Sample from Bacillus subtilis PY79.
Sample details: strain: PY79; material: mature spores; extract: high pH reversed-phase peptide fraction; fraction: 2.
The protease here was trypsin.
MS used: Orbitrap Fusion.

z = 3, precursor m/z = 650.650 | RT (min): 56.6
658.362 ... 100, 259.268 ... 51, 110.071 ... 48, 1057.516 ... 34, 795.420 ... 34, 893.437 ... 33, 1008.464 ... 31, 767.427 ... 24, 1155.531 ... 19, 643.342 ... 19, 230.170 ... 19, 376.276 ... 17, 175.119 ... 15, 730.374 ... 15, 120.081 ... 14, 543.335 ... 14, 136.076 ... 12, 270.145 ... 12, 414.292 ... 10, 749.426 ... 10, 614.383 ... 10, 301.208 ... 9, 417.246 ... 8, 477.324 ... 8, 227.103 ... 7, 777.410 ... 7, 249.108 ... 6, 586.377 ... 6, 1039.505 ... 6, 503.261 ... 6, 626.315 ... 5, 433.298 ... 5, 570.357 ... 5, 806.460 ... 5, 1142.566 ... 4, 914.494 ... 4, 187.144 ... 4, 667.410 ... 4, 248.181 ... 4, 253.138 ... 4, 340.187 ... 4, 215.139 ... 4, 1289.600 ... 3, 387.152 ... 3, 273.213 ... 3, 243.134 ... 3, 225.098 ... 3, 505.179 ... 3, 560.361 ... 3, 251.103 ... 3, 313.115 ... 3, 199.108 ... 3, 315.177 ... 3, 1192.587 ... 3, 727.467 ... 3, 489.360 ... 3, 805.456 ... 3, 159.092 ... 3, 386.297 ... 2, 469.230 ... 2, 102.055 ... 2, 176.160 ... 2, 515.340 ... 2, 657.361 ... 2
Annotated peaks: 658.362 [b4], 110.071 [imm(H)], 1057.516 [b7], 795.420 [b5], 893.437 [y7], 1008.464 [y8], 767.427 [a5], 1155.531 [y9], 643.342 [y5], 230.170 [intact tag], 175.119 [y1], 730.374 [y6], 120.081 [imm(F)], 543.335 [b3], 136.076 [imm(Y)], 414.292 [b2], 301.208 [b1], 417.246 [y3], 227.103 [internal PE], 777.410 [b5-H2O], 1039.505 [b7-H2O], 626.315 [y5-NH3], 340.187 [internal PEL], 215.139 [internal IE-CO], 1289.600 [b9-H2O], 273.213 [a1], 243.134 [internal IE], 251.103 [internal YS], 199.108 [internal PE-CO], 386.297 [a2], 469.230 [internal PELE], 102.055 [imm(E)], 515.340 [a3]
Candidate: (+229.16)-AIEDHFDYSPELER
Posterior probability: 90%
Intensity explained: 72%
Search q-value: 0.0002
Species: Bacillus subtilis
Measured neutral mass: 1948.928 Da